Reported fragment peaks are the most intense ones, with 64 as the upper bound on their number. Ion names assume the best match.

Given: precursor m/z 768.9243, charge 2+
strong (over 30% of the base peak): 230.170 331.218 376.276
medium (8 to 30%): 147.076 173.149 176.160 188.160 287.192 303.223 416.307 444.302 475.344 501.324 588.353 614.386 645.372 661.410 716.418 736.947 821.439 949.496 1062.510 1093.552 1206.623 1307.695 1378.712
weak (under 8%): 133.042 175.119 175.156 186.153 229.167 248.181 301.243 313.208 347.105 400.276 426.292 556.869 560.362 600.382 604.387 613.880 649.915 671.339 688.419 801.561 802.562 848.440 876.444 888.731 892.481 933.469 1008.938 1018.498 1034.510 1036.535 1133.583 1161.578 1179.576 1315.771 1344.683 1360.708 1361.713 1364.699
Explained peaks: [(376.276, "y1"), (475.344, "y2"), (604.387, "y3"), (661.410, "y4"), (821.439, "y5"), (892.481, "y6"), (949.496, "y7"), (1036.535, "y8"), (1093.552, "y9"), (1206.623, "y10"), (331.218, "b1"), (444.302, "b2"), (501.324, "b3"), (588.353, "b4"), (645.372, "b5"), (716.418, "b6"), (876.444, "b7"), (933.469, "b8"), (1062.510, "b9"), (1161.578, "b10"), (426.292, "b2-H2O"), (303.223, "a1"), (416.307, "a2"), (560.362, "a4"), (688.419, "a6"), (1034.510, "a9"), (1133.583, "a10"), (347.105, "int. C[Carbamidomethyl]GE"), (133.042, "C(cam) immonium"), (230.170, "cleaved tag")]
Candidate: [TMT6plex]-TLGSGAC[Carbamidomethyl]GEVK[TMT6plex]
P(correct): 0.99
Modifications: a TMT 6/10/11-plex tag on the N-terminus, carbamidomethylation on C7 and a TMT 6/10/11-plex tag on K11
Formula: C59[13C]8H115N15[15N]2O21S
Precursor error: -2.8 ppm
Share of listed intensity explained: 75%
Backbone bonds with an ion: 10 of 10
Protein match: Serine/threonine-protein kinase Chk2 (CHEK2, O96017)
Position in protein: 225-235
Taxon: Homo sapiens
Neutral mass: 1535.834 Da

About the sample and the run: Species: Homo sapiens. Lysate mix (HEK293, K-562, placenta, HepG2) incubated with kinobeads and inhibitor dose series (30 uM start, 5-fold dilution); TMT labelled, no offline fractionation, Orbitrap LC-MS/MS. Experimental condition: material: lysate mix of HEK293, K-562, HepG2 cells and placenta; method: kinobeads pull-down, TMT labelled. The sample was digested using trypsin.